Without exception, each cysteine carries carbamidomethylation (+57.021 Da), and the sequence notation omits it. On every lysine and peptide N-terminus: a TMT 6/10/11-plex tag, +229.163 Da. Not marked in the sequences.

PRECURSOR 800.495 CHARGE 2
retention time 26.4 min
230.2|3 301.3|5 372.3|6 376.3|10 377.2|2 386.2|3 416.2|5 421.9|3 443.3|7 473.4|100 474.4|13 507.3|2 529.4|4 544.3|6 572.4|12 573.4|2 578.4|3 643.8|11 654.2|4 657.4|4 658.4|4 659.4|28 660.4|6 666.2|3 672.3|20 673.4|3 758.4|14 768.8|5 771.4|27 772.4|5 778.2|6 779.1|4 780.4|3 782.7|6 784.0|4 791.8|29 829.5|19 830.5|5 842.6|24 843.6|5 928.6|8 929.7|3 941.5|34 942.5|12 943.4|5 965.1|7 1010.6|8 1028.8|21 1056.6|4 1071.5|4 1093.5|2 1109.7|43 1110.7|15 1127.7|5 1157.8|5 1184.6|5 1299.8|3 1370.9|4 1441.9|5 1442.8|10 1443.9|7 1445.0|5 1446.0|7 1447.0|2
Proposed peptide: SVINASAAIAPK
Conf.: 99%
PTMs: only the fixed ones; Molecular formula: C66[13C]8H128N16[15N]2O20; Calculated monoisotopic mass: 1598.9761 Da; Intensity explained: 35%; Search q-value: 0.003; Protein match: Cytochrome P450 4F2 (CYP4F2, P78329); Residues: 109-120; Precursor neutral mass: 1598.975 Da
Fragment ions:
- y1, 376.3
- y2, 473.4
- y3, 544.3
- y4, 657.4
- y10, 1184.6
- b2, 416.2
- b3, 529.4
- b9, 1056.6
- b10, 1127.7
- b10-H2O, 1109.7
- p-H2O(2+), 791.8
- y1 iso1, 377.2
- y2 iso1, 474.4

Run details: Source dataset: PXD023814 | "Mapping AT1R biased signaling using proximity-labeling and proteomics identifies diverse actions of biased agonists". Derived from Homo sapiens. Sample conditions: material: cells (streptavidin-enriched proximity-labeled proteins); genotype: doxycycline-inducible AT1R-APEX overexpression; extract: biotin-streptavidin enrichment; method: TMT multiplexed labeling, Orbitrap. For digestion, trypsin was used. Ions fragmented via CID. Fragments were measured at unit resolution, so match them within 0.5 m/z.